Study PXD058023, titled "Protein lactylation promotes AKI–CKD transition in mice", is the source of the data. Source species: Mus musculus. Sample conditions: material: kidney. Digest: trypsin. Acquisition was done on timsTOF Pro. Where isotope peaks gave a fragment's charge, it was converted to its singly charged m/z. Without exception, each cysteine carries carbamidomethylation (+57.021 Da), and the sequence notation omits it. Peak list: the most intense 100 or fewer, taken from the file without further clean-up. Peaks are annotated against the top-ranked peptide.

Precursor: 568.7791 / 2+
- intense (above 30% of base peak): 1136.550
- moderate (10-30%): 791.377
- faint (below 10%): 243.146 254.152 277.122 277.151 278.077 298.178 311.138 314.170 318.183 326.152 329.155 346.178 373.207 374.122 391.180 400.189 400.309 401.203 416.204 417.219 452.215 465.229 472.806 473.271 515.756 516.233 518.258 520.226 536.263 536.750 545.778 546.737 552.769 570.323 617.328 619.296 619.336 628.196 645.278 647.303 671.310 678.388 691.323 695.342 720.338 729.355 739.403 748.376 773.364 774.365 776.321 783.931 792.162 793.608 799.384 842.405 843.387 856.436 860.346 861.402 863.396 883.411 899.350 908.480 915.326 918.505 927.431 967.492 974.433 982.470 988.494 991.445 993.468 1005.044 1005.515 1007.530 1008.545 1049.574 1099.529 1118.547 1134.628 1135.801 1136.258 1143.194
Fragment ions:
y3: 391.180
y4: 520.226
y5: 619.296
y6: 720.338
y7: 791.377
y8: 1005.515
b2: 346.178
b3: 417.219
b4: 518.258
b5: 617.328
b7: 861.402
y7-H2O: 773.364
y7-NH3: 774.365
y8-NH3: 988.494
b2-NH3: 329.155
b3-NH3: 400.189
b6-NH3: 729.355
b7-H2O: 843.387
a2: 318.183
precursor: 1136.550
int EDE: 374.122
int ATVE: 401.203
Best candidate: MK(hib)ATVEDEK
ID confidence: probable, 90%
Alternative assignments: none found
Modified residues: hydroxyisobutyrylation on K2 | Molecular formula: C47H81N11O19S | Monoisotopic mass: 1135.5431 Da | Precursor mass error: +0.5 ppm | Cleavages seen: 7 of 8 | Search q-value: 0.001 | Protein match: Heat shock cognate 71 kDa protein (Hspa8, P63017) | Species: Mus musculus | Order taken from the database: E8-K9